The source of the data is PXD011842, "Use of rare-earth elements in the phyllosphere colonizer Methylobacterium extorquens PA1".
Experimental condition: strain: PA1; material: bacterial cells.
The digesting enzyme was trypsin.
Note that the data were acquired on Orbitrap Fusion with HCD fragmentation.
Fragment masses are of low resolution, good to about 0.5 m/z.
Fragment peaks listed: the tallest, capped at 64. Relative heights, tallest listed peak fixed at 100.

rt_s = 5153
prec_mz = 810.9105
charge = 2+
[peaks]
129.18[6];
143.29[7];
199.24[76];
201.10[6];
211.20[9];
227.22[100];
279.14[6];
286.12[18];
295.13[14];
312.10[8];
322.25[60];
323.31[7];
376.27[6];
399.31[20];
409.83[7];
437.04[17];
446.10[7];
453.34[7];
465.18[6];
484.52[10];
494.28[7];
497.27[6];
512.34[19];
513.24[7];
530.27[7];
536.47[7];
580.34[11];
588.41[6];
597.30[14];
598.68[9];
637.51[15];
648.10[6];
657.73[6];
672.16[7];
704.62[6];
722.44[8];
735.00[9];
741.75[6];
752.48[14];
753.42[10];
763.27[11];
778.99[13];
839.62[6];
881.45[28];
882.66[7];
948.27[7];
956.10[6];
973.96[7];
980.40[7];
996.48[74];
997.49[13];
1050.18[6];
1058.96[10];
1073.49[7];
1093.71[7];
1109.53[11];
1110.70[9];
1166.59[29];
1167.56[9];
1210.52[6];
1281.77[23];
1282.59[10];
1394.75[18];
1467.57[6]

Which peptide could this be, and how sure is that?
LLLDGIDEDTVDFR [0.99]

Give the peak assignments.
322.25: y2, 536.47: y4, 637.51: y5, 752.48: y6, 881.45: y7, 996.48: y8, 1109.53: y9, 1166.59: y10, 1394.75: y12, 227.22: b2, 512.34: b5, 494.28: b5-18, 722.44: b7-18, 199.24: a2, 1281.77: y11 or b12-18, 513.24: b5 iso1, 997.49: y8 iso1, 1110.70: y9 iso1, 1167.56: y10 iso1

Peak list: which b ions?
b2 and b5.

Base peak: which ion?
That peak, m/z 227.22, is b2: the first 2 residues (LL), charge 1+.